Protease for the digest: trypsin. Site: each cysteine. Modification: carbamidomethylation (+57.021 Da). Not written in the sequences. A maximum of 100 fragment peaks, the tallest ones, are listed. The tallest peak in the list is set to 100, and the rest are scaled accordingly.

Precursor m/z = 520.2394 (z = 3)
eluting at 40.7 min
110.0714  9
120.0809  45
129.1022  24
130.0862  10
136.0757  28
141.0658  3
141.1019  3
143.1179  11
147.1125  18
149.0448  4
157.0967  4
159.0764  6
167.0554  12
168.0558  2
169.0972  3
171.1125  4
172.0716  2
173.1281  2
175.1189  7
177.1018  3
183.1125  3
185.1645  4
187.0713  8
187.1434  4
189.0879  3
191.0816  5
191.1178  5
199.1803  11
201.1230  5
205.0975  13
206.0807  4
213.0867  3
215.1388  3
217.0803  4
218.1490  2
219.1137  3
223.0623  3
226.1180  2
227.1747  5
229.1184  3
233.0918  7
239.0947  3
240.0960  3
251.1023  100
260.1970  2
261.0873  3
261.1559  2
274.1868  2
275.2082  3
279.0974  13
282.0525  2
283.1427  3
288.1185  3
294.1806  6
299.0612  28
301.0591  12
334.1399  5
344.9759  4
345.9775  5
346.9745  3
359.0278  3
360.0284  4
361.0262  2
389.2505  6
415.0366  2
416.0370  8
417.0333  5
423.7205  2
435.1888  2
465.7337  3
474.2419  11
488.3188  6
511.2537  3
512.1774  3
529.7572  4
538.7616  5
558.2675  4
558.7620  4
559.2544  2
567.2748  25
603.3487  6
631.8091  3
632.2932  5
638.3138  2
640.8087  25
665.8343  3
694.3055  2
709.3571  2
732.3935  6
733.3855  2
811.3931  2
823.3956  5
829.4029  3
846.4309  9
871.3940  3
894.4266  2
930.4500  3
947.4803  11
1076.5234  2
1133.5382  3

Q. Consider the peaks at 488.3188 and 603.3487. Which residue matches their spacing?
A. gap=115.0299; residue=aspartate (D); residue mass=115.0269

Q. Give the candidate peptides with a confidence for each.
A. DYFGETNEDVNKK (99%)

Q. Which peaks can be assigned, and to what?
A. imm F 120.0809, y1-H2O 129.1022, y1-NH3 130.0862, imm Y 136.0757, y1 147.1125, internal GE-CO 159.0764, internal FG-CO 177.1018, internal GE 187.0713, internal FG 205.0975, a2 251.1023, b2-H2O 261.0873, y2 275.2082, b2 279.0974, internal GET 288.1185, internal FGE 334.1399, y3 389.2505, y7^2 423.7205, internal FGET 435.1888, y8-NH3^2 465.7337, y8^2 474.2419, y4 488.3188, y9-H2O^2 529.7572, y9^2 538.7616, y10-H2O^2 558.2675, y10-NH3^2 558.7620, y10^2 567.2748, y5 603.3487, y11-H2O^2 631.8091, y11-NH3^2 632.2932, y11^2 640.8087, y6 732.3935, y7-NH3 829.4029, y7 846.4309, y8-NH3 930.4500, y8 947.4803, y9 1076.5234, y10 1133.5382

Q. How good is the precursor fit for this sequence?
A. Theory gives m/z 520.2388; the error is then +1.1 ppm.

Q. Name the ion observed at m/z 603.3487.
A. For m/z 603.3487, the assignment is y5: the last 5 residues (DVNKK), charge 1+.